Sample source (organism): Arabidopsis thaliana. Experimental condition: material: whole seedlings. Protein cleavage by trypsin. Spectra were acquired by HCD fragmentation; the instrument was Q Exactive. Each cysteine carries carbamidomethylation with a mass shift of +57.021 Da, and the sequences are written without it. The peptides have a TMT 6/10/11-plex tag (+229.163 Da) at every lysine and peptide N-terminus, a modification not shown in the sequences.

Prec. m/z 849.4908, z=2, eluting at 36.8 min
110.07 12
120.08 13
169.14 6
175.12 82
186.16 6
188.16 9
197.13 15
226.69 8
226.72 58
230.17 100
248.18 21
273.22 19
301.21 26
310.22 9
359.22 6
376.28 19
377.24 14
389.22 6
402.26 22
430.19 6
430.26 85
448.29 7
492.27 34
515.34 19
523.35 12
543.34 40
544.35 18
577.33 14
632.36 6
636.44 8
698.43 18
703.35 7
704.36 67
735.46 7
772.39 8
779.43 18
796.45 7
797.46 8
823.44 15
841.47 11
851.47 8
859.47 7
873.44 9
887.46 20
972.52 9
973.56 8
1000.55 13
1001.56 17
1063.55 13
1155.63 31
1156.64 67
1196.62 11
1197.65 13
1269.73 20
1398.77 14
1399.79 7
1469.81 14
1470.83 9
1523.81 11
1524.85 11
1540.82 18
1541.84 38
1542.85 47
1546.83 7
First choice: AELPSCLPVLVDR 99%
Modified residues: only the fixed ones
Elemental formula: C72[13C]4H129N18[15N]O22S
Calculated mass: 1696.9385 Da
Precursor mass error: +16.8 ppm
Explained intensity: 40%
Backbone bonds with an ion: 7 of 12
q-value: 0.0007
Neutral mass: 1696.967 Da
Order not shown by the fragments: P4-C6, P8-L10, V11-D12
Ion assignments:
110.07 12 ?
120.08 13 ?
169.14 6 ?
175.12 82 y1
186.16 6 ?
188.16 9 ?
197.13 15 ?
226.69 8 ?
226.72 58 ?
230.17 100 tag ion
248.18 21 ?
273.22 19 a1
301.21 26 b1
310.22 9 internal-LPV
359.22 6 ?
376.28 19 ?
377.24 14 ?
389.22 6 y3
402.26 22 a2
430.19 6 ?
430.26 85 b2
448.29 7 ?
492.27 34 ?
515.34 19 a3
523.35 12 ?
543.34 40 b3
544.35 18 b3 M+1
577.33 14 ?
632.36 6 ?
636.44 8 ?
698.43 18 y6
703.35 7 ?
704.36 67 ?
735.46 7 ?
772.39 8 ?
779.43 18 ?
796.45 7 ?
797.46 8 ?
823.44 15 ?
841.47 11 ?
851.47 8 ?
859.47 7 a6
873.44 9 ?
887.46 20 b6
972.52 9 ?
973.56 8 ?
1000.55 13 b7
1001.56 17 ?
1063.55 13 ?
1155.63 31 y10
1156.64 67 ?
1196.62 11 ?
1197.65 13 ?
1269.73 20 ?
1398.77 14 ?
1399.79 7 ?
1469.81 14 ?
1470.83 9 ?
1523.81 11 ?
1524.85 11 ?
1540.82 18 ?
1541.84 38 ?
1542.85 47 ?
1546.83 7 ?